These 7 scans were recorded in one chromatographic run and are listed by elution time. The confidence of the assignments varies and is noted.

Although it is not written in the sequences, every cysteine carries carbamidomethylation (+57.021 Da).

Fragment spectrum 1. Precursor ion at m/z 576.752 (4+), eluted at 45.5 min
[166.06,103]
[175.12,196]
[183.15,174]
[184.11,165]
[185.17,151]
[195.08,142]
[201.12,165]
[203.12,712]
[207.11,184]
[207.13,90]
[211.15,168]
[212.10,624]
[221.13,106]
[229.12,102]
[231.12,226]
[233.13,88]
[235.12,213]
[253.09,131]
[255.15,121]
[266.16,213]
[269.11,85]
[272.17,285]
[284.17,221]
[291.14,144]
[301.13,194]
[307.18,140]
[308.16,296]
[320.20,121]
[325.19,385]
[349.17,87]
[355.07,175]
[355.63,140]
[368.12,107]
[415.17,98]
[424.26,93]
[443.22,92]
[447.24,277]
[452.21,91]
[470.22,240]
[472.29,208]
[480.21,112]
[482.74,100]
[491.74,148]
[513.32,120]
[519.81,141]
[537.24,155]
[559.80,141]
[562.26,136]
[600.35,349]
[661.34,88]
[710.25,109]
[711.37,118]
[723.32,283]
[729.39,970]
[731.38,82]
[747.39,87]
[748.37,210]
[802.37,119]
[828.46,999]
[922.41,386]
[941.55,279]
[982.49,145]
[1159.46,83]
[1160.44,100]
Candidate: YPNMHDDFSTNPHSVN(deam)YHK
Assignment confidence: 0.90
Labelled peaks: 233.13 = a2 | 266.16 = y2-H2O | 284.17 = y2 | 443.22 = y7 2+ | 447.24 = y3 | 482.74 = y8-H2O 2+ | 491.74 = y8 2+ | 562.26 = y4 | 661.34 = y5 | 748.37 = y6 | 982.49 = y8

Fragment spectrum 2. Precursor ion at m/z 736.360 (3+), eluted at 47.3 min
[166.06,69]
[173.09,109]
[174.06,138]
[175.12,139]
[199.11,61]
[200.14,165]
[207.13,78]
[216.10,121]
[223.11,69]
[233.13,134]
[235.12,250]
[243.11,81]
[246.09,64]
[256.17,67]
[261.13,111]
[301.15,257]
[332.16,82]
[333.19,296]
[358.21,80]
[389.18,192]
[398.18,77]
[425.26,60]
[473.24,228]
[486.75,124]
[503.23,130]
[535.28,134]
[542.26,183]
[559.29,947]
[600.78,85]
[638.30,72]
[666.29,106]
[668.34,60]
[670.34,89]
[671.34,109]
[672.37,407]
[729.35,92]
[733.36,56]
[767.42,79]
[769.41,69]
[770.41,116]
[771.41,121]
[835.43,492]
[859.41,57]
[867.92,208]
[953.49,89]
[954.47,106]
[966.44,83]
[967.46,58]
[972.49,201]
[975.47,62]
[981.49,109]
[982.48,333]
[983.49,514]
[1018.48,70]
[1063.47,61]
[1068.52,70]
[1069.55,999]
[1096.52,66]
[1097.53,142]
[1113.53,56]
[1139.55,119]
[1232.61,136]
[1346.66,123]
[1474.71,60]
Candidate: TAKGDPYQNYPHYIPE(me)GSR
Assignment confidence: 0.55
Close rivals: TAKGDPYQNYPHYIPEGSR(me), 0.20
Localization is not certain.
Labelled peaks (best match): 173.09 = b2 | 175.12 = y1 | 200.14 = AK internal | 207.13 = PH-CO internal | 223.11 = y4-NH3 2+ | 233.13 = PY-CO internal | 235.12 = PH internal | 243.11 = QN internal | 261.13 = PY internal | 301.15 = KGD internal | 358.21 = b4 | 389.18 = PYQ internal | 398.18 = YPH internal | 473.24 = b5 | 486.75 = y8 2+ | 503.23 = PYQN internal | 535.28 = y9 2+ | 542.26 = y5-NH3 | 559.29 = y5 | 666.29 = PYQNY internal | 672.37 = y6 | 729.35 = y12-NH3 2+ | 733.36 = b7 | 835.43 = y7 | 859.41 = y14-NH3 2+ | 867.92 = y14 2+ | 972.49 = y8 | 1069.55 = y9 | 1232.61 = y10 | 1346.66 = y11 | 1474.71 = y12

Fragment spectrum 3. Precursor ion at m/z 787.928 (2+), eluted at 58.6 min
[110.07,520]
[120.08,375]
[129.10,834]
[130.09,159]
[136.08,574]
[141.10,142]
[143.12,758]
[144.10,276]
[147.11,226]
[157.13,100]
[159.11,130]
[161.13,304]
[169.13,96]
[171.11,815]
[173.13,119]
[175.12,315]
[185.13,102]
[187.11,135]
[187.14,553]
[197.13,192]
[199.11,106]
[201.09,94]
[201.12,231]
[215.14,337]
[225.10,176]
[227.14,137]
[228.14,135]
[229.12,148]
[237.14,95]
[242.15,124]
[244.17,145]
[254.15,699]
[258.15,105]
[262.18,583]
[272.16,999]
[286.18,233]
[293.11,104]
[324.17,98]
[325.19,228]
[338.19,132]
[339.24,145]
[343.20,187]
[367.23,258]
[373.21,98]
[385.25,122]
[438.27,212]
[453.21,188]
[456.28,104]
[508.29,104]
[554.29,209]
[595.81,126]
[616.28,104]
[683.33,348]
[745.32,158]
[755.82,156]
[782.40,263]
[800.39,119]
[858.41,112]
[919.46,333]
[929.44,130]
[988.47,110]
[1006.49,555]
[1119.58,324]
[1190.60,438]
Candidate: GITIAISHVEYETK(me)
Assignment confidence: 0.70
Labelled peaks: 110.07 = immonium H | 136.08 = immonium Y | 143.12 = a2 | 144.10 = y1-NH3 | 157.13 = IA-CO internal | 161.13 = y1 | 171.11 = b2 | 173.13 = IS-CO internal | 185.13 = IA internal | 187.14 = IT-CO internal | 197.13 = IT-H2O internal | 201.12 = IS internal | 215.14 = IT internal | 225.10 = SH internal | 229.12 = VE internal | 237.14 = HV internal | 244.17 = a3 | 254.15 = b3-H2O | 262.18 = y2 | 272.16 = b3 | 286.18 = TIA internal | 293.11 = EY internal | 324.17 = SHV internal | 338.19 = ISH internal | 367.23 = b4-H2O | 373.21 = y3-H2O | 385.25 = b4 | 438.27 = b5-H2O | 453.21 = SHVE internal | 456.28 = b5 | 554.29 = y4 | 595.81 = y10 2+ | 683.33 = y5 | 782.40 = y6 | 919.46 = y7 | 988.47 = y8-H2O | 1006.49 = y8 | 1119.58 = y9 | 1190.60 = y10

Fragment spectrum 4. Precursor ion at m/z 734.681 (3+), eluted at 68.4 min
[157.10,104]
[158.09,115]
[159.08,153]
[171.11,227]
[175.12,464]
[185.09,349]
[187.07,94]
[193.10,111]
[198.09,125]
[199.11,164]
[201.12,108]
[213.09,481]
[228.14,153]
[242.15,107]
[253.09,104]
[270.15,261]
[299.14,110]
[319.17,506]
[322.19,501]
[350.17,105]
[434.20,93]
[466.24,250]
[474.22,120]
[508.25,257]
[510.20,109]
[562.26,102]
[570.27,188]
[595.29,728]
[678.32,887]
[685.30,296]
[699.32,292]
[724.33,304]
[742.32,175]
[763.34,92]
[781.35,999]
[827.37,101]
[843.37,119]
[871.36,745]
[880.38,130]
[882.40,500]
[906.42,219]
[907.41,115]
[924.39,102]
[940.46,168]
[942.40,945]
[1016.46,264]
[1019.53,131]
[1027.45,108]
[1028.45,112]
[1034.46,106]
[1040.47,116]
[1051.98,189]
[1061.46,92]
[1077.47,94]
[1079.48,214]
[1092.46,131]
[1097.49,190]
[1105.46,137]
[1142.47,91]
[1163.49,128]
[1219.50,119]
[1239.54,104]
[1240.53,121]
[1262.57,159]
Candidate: VAGYSNSSFVIDLQHQDGSR + a sodium ion in place of a proton (+21.982 Da) (site open)
Assignment confidence: 0.90
Labelled peaks: 158.09 = y1-NH3 | 171.11 = b2 | 175.12 = y1 | 228.14 = b3 | 319.17 = y3 | 350.17 = y6 2+ | 434.20 = y4 | 562.26 = y5 | 699.32 = y6 | 827.37 = y7 | 906.42 = y16 2+ | 940.46 = y8 | 1016.46 = y18 2+ | 1051.98 = y19 2+ | 1077.47 = y9 | 1262.57 = b12

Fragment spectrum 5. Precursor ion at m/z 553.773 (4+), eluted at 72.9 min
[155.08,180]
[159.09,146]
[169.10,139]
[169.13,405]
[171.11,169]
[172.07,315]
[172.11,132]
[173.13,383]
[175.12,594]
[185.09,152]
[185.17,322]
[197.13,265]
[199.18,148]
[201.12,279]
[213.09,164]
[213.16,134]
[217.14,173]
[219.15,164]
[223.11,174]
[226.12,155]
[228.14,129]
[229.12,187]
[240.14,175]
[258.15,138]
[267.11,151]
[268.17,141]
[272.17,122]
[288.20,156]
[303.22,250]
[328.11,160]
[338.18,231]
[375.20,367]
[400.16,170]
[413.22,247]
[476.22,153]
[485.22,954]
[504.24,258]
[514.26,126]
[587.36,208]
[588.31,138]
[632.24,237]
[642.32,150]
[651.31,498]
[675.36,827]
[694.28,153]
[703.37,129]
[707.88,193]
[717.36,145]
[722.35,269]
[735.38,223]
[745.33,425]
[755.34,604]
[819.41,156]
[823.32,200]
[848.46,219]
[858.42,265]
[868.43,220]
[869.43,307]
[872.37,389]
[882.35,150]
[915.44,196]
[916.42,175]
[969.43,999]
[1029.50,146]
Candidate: NGLTMHFDIIVPDDQTHEK picked at isotope +2
Assignment confidence: 0.90
Labelled peaks: 172.07 = b2 | 258.15 = y2-H2O | 328.11 = PDD internal | 400.16 = HFD internal | 413.22 = y3 | 476.22 = y8-H2O 2+ | 485.22 = y8 2+ | 514.26 = y4 | 642.32 = y5 | 872.37 = y7 | 969.43 = y8 | 1029.50 = b9

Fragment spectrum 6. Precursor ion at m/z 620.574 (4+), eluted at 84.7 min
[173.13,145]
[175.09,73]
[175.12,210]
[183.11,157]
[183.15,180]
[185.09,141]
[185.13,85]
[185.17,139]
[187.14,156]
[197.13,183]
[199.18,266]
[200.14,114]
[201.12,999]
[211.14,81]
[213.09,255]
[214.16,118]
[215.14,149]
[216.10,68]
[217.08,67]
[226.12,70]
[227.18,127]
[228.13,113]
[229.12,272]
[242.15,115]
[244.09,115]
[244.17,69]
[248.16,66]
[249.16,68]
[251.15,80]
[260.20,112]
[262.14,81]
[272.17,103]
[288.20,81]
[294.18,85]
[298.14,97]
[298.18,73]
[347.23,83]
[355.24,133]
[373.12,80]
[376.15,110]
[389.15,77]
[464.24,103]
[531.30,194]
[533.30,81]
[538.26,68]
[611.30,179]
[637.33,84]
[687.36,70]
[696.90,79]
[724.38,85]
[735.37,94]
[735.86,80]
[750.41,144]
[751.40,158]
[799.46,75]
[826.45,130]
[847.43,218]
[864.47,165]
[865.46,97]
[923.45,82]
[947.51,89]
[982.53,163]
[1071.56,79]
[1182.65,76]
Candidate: AGIHSDGLLKNEEIYNIFDTTK picked at isotope +1
Assignment confidence: 0.85
Labelled peaks: 214.16 = a3 | 242.15 = b3 | 248.16 = y2 | 464.24 = y4 | 611.30 = y5 | 724.38 = y6 | 864.47 = b9

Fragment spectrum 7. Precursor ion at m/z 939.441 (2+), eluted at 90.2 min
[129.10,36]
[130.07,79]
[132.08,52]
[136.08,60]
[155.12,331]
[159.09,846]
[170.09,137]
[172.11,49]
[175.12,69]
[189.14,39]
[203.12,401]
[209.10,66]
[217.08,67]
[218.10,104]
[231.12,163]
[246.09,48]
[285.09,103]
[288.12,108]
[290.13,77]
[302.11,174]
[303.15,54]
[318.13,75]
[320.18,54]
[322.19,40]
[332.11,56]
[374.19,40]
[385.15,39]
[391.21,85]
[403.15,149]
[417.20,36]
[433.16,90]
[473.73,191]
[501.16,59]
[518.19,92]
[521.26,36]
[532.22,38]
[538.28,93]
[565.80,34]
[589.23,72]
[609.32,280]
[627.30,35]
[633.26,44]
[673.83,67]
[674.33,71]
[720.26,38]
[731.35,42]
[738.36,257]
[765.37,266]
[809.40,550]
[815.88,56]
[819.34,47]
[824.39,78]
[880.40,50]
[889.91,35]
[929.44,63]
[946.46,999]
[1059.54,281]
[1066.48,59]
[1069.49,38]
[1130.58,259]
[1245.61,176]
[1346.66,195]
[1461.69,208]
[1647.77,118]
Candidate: VMWDTDAIHAEAFAMR(me)
Assignment confidence: 0.90
Labelled peaks: 159.09 = immonium W | 172.11 = y1-NH3 | 189.14 = y1 | 203.12 = a2 | 209.10 = HA internal | 217.08 = DT internal | 231.12 = b2 | 288.12 = TDA internal | 302.11 = WD internal | 303.15 = y2-NH3 | 318.13 = MW internal | 320.18 = y2 | 322.19 = AIH internal | 332.11 = DTD internal | 374.19 = y3-NH3 | 391.21 = y3 | 417.20 = b3 | 433.16 = MWD internal | 473.73 = y8 2+ | 518.19 = WDTD internal | 521.26 = y4-NH3 | 532.22 = b4 | 538.28 = y4 | 565.80 = y10 2+ | 609.32 = y5 | 673.83 = y12 2+ | 674.33 = y12 2+ isotope | 731.35 = y13 2+ | 738.36 = y6 | 809.40 = y7 | 815.88 = y14-NH3 2+ | 819.34 = b7 | 824.39 = y14 2+ | 889.91 = y15 2+ | 929.44 = y8-NH3 | 946.46 = y8 | 1059.54 = y9 | 1069.49 = b9 | 1130.58 = y10 | 1245.61 = y11 | 1346.66 = y12 | 1461.69 = y13 | 1647.77 = y14

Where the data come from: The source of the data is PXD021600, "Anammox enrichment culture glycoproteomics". Species in the dataset: Candidatus Kuenenia stuttgartensis and Candidatus Brocadia sapporoensis. Proteins were subjected to digestion with trypsin. Tandem mass spectra were obtained on Q Exactive by means of HCD fragmentation.